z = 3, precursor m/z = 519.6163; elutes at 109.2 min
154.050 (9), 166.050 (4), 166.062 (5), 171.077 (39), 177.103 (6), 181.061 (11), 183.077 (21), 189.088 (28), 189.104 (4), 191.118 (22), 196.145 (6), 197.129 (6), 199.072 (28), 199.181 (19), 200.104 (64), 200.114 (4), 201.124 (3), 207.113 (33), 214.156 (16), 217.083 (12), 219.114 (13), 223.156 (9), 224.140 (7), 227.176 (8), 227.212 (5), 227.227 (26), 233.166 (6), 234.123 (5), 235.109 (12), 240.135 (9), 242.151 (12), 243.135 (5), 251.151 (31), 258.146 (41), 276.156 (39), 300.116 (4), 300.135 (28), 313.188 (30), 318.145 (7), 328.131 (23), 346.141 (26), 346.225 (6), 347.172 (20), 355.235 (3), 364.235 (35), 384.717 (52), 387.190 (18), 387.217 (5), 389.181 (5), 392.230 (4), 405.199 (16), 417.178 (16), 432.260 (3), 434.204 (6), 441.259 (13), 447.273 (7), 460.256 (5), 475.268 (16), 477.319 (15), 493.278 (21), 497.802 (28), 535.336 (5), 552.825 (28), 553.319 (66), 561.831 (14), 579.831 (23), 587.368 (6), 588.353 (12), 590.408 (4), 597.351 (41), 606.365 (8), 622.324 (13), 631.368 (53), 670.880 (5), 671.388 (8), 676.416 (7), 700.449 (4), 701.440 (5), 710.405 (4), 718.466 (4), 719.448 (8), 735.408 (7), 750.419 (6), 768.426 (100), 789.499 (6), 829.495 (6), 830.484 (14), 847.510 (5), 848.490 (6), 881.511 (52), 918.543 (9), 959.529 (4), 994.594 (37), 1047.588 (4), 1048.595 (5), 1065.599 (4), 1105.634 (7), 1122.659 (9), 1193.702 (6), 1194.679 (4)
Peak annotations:
189.088 → a2
191.118 → int FA-CO
199.072 → b2-H2O
199.181 → int LI-CO
200.104 → int AQ
207.113 → int SF-CO
214.156 → int QL-CO
217.083 → b2
219.114 → int FA
223.156 → int IH-CO
227.176 → int LI
235.109 → int SF
242.151 → int QL
243.135 → int LE
251.151 → int IH
258.146 → y2-H2O
276.156 → y2
313.188 → int AQL
346.141 → b3-H2O
347.172 → int FAQ
355.235 → int QLI
364.235 → int LIH
384.717 → y6²⁺
387.190 → y3-H2O
405.199 → y3
417.178 → b4-H2O
434.204 → int SFAQ
441.259 → y7²⁺
460.256 → int FAQL
477.319 → int LIHL
493.278 → int HLLE
497.802 → y8²⁺
552.825 → y9-H2O²⁺
553.319 → y9-NH3²⁺
561.831 → y9²⁺
597.351 → y10²⁺
631.368 → y5
670.880 → y11²⁺
671.388 → y11²⁺+i
750.419 → y6-H2O
768.426 → y6
881.511 → y7
994.594 → y8
1105.634 → y9-NH3
1122.659 → y9
1193.702 → y10
Sequences that fit:
- ESFAQLIHLLEEK, high
Bonds covered: 9 of 12 | Species: Danio rerio | Measured neutral mass: 1555.827 Da | Residues the ladder does not order: E1-S2, E12-K13

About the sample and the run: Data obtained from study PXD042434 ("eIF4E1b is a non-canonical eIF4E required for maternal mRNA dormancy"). Organism of origin: Danio rerio. The protein sample was treated with trypsin for digestion. Frag. method: HCD.